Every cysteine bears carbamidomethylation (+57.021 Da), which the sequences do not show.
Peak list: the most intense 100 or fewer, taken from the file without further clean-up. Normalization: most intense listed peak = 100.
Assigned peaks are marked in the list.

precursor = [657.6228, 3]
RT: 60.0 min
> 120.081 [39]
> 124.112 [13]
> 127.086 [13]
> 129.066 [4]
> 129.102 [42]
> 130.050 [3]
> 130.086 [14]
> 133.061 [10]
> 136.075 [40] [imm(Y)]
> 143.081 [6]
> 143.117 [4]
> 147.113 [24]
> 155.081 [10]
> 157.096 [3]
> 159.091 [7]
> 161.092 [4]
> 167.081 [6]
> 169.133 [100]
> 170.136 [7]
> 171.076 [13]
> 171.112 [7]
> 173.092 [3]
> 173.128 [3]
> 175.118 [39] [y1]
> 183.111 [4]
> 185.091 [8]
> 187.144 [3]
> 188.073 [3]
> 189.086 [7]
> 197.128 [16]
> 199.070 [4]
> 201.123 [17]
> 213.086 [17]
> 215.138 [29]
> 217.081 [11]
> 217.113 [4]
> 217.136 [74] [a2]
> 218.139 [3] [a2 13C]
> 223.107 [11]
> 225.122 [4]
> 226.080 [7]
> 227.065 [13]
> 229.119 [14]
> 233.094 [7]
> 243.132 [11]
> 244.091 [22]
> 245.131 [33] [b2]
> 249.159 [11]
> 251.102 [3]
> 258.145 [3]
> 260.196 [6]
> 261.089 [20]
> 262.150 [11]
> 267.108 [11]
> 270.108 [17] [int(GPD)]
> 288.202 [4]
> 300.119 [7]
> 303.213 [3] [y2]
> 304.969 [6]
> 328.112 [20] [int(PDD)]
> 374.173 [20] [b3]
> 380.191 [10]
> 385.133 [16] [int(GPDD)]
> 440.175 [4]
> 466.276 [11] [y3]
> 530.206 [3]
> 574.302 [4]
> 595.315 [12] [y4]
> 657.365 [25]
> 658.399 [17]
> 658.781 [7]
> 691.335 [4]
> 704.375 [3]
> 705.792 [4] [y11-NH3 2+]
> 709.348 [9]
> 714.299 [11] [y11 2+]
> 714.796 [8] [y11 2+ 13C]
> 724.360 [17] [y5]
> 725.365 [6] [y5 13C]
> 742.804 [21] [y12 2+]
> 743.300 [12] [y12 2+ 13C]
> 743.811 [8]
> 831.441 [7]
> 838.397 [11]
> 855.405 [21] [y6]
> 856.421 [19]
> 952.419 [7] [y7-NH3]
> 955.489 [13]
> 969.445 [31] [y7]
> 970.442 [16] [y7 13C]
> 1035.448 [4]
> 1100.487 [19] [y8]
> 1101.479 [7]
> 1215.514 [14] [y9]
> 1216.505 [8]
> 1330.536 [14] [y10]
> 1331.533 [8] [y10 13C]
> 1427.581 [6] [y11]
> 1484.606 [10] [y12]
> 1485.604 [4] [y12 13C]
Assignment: LMEIGPDDMNMEEYKR
Chance of being right: 0.99
Molecular formula: C82H131N21O29S3
Explained intensity: 40%
Cleavages seen: 14 of 15
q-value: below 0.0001
Neutral mass: 1969.847 Da
Residues the ladder does not order: L1-M2

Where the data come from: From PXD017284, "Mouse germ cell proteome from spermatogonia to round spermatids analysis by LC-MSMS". Taxonomy: Mus musculus. Sample conditions: material: male germ cells; fraction: fraction 1. Proteins were cut into peptides with trypsin. MS2 spectra: HCD, acquired on Q Exactive HF.